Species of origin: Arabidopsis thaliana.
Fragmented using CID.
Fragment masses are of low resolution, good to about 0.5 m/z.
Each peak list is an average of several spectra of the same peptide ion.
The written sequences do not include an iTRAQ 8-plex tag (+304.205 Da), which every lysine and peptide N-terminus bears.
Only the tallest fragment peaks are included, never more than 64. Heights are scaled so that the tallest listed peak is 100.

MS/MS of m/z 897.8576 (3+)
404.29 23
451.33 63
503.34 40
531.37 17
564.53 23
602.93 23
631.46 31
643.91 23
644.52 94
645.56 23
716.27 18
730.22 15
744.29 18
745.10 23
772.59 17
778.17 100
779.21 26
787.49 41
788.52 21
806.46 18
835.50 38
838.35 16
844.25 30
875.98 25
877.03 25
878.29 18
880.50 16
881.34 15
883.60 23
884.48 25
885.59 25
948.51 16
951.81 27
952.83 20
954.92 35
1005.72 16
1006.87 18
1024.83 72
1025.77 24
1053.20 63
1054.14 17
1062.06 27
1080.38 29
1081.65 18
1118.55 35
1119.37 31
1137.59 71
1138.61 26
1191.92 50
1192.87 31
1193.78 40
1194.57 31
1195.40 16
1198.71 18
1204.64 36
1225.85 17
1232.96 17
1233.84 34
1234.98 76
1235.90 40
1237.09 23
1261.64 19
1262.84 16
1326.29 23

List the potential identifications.
IIIPPELGPPVGPSTFFSSK
How sure: 99%
Close rivals: none found

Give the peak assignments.
778.17 = y12++ | 644.52 = b3 | 1234.98 = b9 | 1024.83 = y17++ | 1137.59 = y19++ or b8 | 451.33 = y1 | 1235.90 = b9 13C | 503.34 = a2 | 1204.64 = y8 | 631.46 = y9++ | 645.56 = b3 13C | 602.93 = y8++ | 1261.64 = y9 | 806.46 = y13++ | 716.27 = b11++ | 531.37 = b2 | 772.59 = y4 | 1262.84 = y9 13C

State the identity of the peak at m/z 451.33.
At m/z 451.33 the ion is y1, which denotes the last residue (K), charge 1+.

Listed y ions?
y1, y4, y8, y9, y12, y13 and y17.

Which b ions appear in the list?
b2, b3, b9 and b11.